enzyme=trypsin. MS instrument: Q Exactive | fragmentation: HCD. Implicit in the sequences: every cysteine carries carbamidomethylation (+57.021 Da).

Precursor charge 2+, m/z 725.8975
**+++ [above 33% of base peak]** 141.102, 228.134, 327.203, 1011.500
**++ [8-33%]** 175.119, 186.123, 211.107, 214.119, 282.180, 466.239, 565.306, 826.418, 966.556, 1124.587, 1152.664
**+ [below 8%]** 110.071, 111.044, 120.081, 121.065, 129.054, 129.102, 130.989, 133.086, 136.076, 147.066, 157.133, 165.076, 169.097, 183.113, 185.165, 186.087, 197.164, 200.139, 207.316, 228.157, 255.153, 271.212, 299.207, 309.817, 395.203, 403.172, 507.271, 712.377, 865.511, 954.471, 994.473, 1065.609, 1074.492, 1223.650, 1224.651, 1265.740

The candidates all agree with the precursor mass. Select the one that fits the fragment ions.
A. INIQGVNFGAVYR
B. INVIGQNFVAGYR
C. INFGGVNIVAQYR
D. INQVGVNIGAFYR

The answer is B.

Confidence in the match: 0.90
Annotated peaks:
175.119	y(1)
395.203	y(3)
466.239	y(4)
565.306	y(5)
712.377	y(6)
826.418	y(7)
954.471	y(8)
1011.500	y(9)
1124.587	y(10)
1223.650	y(11)
228.134	b(2)
327.203	b(3)
994.473	y(9)-NH3
211.107	b(2)-NH3
200.139	a(2)
299.207	a(3)
186.087	int GQ
186.123	int NV-CO
214.119	int NV
120.081	imm F
136.076	imm Y
1224.651	y(11) isotope